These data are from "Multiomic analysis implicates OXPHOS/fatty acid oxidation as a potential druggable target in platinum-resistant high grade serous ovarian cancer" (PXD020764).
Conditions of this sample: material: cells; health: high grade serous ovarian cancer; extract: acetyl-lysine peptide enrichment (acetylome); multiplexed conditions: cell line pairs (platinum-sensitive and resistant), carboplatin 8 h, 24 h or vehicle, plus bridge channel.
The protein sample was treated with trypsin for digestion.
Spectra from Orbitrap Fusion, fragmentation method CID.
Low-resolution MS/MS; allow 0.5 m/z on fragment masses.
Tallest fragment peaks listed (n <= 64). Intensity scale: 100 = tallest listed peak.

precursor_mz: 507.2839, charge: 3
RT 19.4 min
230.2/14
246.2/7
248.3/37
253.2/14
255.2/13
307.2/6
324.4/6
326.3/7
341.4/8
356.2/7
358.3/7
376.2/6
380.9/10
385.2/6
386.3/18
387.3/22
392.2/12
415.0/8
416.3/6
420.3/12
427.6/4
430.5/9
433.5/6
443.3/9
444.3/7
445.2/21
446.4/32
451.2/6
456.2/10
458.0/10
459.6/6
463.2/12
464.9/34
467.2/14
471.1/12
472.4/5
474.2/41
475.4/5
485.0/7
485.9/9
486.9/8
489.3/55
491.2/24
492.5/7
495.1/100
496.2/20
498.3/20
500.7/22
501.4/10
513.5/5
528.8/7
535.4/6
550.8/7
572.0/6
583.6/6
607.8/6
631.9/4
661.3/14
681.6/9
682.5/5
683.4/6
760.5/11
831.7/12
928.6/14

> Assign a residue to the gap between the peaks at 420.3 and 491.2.
Observed difference: 70.9. Matching residue: alanine (A). Residue mass: 71.0.

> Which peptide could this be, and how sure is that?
{"(+229.16)-AGHPPAVK(+42.01)AGGMR": "99%"}

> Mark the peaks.
420.3 -> y4 | 491.2 -> y5 +A | 246.2 -> y5++ | 661.3 -> y6 +K(+42.01) | 831.7 -> y8 +AV | 416.3 -> y8++ | 928.6 -> y9 +P | 464.9 -> y9++ | 513.5 -> y10++ +P | 358.3 -> b2 +(+229.16)-AG | 495.1 -> b3 +H | 248.3 -> b3++ | 430.5 -> b7++ | 550.8 -> b9++ +K(+42.01)A | 607.8 -> b11++ +GG | 474.2 -> y5-NH3 | 467.2 -> a3 | 380.9 -> y7++ or b6++ | 760.5 -> y7 or b6 | 501.4 -> p-H2O+++ | 496.2 -> b3 M+1

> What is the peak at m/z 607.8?
That peak, m/z 607.8, is b11++: the first 11 residues (AGHPPAVKAGG), charge 2+.

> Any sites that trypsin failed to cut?
None were missed.

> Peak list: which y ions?
y4, y5, y6, y8, y9 and y10.